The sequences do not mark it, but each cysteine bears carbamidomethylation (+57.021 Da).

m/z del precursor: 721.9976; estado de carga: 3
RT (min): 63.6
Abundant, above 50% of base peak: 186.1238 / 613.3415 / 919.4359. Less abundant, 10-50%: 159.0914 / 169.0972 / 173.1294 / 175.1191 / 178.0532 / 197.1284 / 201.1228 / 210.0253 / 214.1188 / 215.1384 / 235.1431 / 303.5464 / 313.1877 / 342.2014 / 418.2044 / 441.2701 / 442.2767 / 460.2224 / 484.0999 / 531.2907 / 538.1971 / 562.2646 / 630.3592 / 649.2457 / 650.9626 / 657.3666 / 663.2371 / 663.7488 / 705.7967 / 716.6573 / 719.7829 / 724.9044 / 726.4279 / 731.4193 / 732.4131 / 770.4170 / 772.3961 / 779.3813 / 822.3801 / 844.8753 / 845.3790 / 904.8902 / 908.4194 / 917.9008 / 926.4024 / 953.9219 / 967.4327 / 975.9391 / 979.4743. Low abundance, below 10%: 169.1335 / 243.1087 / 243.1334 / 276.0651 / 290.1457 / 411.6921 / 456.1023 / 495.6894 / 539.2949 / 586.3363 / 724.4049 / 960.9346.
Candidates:
1. NVVYTCNEGYSLIGNPVAR + a calcium ion in place of two protons (+37.947 Da) (site open) - 40%
Measured neutral mass: 2162.971 Da
Explained peaks: 175.12 is y1, 186.12 is a2, 214.12 is b2, 313.19 is b3, 442.28 is y4, 539.29 is y5-NH3, 613.34 is y6, 650.96 is y17(3+), 726.43 is y7, 844.88 is y15(2+), 845.38 is y15(2+) iso1, 926.40 is y16(2+), 967.43 is y17-NH3(2+), 975.94 is y17(2+)

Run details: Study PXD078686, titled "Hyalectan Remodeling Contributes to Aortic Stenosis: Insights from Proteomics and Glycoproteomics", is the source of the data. The sample was taken from Homo sapiens. The sample: material: aortic valve leaflet; extract: 4 M guanidine hydrochloride extract (core matrisome), deglycosylated. Digestion enzyme: trypsin. Instrument used: Q Exactive HF. Fragmentation used: HCD.